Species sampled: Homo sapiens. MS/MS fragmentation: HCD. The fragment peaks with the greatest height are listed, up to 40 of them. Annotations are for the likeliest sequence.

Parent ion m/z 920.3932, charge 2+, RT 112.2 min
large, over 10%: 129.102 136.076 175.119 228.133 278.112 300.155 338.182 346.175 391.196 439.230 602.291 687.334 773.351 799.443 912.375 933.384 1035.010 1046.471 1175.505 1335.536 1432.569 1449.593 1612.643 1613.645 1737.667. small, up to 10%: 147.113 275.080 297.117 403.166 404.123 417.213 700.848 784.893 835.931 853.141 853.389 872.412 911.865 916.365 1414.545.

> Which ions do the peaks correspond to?
y1 +R: 175.12
y2 +Y: 338.18
y3 +T: 439.23
y4 +Y: 602.29
y6 +GN: 773.35
y7 +C(cam): 933.38
y8 +I: 1046.47
y9 +E: 1175.51
y10 +C(cam): 1335.54
y11 +N: 1449.59
y12 +Y: 1612.64
b2 +IN: 228.13
b3 +Y: 391.20
y7-NH3: 916.37
y11-NH3: 1432.57
precursor-NH3^2: 911.87
internal NC(cam): 275.08
internal NY: 278.11
internal C(cam)EI: 403.17
internal NC(cam)E: 404.12
Imm-Y: 136.08
y12 13C: 1613.65

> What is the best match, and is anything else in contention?
INYNC(cam)EIC(cam)GNYTYR
Probability: 99%

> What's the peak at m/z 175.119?
m/z 175.119 = y1; the last residue (R), charge 1+.

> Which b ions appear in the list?
b2 and b3.